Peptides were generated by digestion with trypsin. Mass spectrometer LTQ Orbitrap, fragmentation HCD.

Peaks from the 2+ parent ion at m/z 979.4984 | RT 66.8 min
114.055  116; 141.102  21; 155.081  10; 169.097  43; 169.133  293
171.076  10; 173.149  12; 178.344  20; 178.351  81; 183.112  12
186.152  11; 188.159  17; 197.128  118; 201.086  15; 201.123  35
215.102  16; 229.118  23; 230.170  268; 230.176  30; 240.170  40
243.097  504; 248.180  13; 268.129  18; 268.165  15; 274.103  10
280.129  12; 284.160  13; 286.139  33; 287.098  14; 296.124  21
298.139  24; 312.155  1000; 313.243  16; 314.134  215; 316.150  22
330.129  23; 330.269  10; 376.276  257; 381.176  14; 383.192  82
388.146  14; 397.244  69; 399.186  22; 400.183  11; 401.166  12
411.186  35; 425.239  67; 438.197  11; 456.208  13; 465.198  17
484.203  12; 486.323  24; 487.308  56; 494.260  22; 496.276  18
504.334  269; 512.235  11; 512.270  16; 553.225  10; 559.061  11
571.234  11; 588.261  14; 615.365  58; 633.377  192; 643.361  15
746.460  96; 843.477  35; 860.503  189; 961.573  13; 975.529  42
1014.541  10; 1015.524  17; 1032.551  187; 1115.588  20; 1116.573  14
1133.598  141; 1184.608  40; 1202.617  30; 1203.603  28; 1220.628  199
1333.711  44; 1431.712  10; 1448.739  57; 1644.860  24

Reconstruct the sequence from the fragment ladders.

The neutral mass calculated from the precursor m/z 979.4984 and charge 2+ is 1956.982 Da.

y ions: C-terminus first, starting mass water plus a proton (19.018):
y1 376.276: +357.258 = K(+229.16)
y2 504.334: +128.058 = Q
y3 633.377: +129.043 = E
y4 746.460: +113.083 = L/I
y5 860.503: +114.043 = N
y6 975.529: +115.026 = D
y7 1032.551: +57.022 = G
y8 1133.598: +101.047 = T
y9 1220.628: +87.030 = S
y10 1333.711: +113.083 = L/I
y11 1448.739: +115.028 = D
y13 1644.860: +196.121 = possibly P + V (order not shown)
What remains between the final y ion and the whole peptide (MH+)? 313.13 = residues left unassigned

The b-ion series, read from the N-terminus, with a start of 1.007 (one proton):
b1 114.055: +113.048 = A with the terminal +42.01
b2 243.097: +129.042 = E
b3 314.134: +71.037 = A
b4 411.186: +97.052 = P

b 411.186 plus y 1448.739 differs from the neutral mass plus two protons by 99.07 = V

Peptide match [Acetyl]-AEAPVDLSTGDNLEQK[TMT6plex]; calc. mass 1956.984 Da. The steps do not tell L from I, so the letters chosen there are not shown by the ladders.

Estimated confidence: 0.99
Fragment ions: b1 at 114.055, int. AP-CO at 141.102, int. AP at 169.097, int. PV-CO at 169.133, int. LS-H2O at 183.112, int. PV at 197.128, int. EA at 201.086, int. LS at 201.123, a2 at 215.102, int. DL at 229.118, cleaved tag at 230.170, b2 at 243.097, int. APV at 268.165, int. TGD at 274.103, int. EAP-H2O at 280.129, a3 at 286.139, int. GDN at 287.098, b3-H2O at 296.124, int. EAP at 298.139, int. PVD at 312.155, b3 at 314.134, int. DLS at 316.150, y1 at 376.276, a4 at 383.192, int. TGDN at 388.146, int. GDNL at 400.183, b4 at 411.186, int. PVDL at 425.239, y2-H2O at 486.323, y2-NH3 at 487.308, y2 at 504.334, int. PVDLS at 512.270, y3-H2O at 615.365, y3 at 633.377, y4 at 746.460, y5-NH3 at 843.477, y5 at 860.503, y6 at 975.529, y7-H2O at 1014.541, y7-NH3 at 1015.524, y7 at 1032.551, y8-H2O at 1115.588, y8-NH3 at 1116.573, y8 at 1133.598, y9-H2O at 1202.617, y9-NH3 at 1203.603, y9 at 1220.628, y10 at 1333.711, y11-NH3 at 1431.712, y11 at 1448.739, y13 at 1644.860